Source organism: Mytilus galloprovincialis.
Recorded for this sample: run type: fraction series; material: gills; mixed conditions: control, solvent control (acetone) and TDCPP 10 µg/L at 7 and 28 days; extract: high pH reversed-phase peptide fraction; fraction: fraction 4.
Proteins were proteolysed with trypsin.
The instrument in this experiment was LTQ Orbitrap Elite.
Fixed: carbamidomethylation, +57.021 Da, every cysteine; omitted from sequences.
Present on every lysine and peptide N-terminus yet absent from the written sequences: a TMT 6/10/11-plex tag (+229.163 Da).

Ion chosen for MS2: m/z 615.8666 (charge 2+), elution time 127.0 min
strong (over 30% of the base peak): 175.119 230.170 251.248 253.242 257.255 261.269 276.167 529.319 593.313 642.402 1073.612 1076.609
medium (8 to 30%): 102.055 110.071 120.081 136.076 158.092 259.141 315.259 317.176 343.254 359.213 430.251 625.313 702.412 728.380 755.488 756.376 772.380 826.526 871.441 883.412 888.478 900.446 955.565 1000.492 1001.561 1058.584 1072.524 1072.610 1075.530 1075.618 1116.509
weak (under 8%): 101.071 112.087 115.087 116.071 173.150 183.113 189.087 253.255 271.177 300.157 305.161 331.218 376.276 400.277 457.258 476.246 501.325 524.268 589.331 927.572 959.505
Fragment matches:
175.119 → y1 +R
276.167 → y2 +T
476.246 → y4 +AE
589.331 → y5 +I
702.412 → y6 +I
888.478 → y8 +GE
343.254 → b1 +L
400.277 → b2 +G
529.319 → b3 +E
642.402 → b4 +I
755.488 → b5 +I
826.526 → b6 +A
955.565 → b7 +E
158.092 → y1-NH3
259.141 → y2-NH3
315.259 → a1
501.325 → a3
927.572 → a7
300.157 → int GEI
102.055 → Imm-E
112.087 → Imm-R-NH3
230.170 → cleaved tag
Call: LGEIIAETR [confident]
Modified residues: only the fixed ones; Formula: C51[13C]4H96N13[15N]O17; Theoretical neutral mass: 1229.7182 Da; Matched intensity: 32%; Bond coverage: 8 of 8; Order taken from the database: none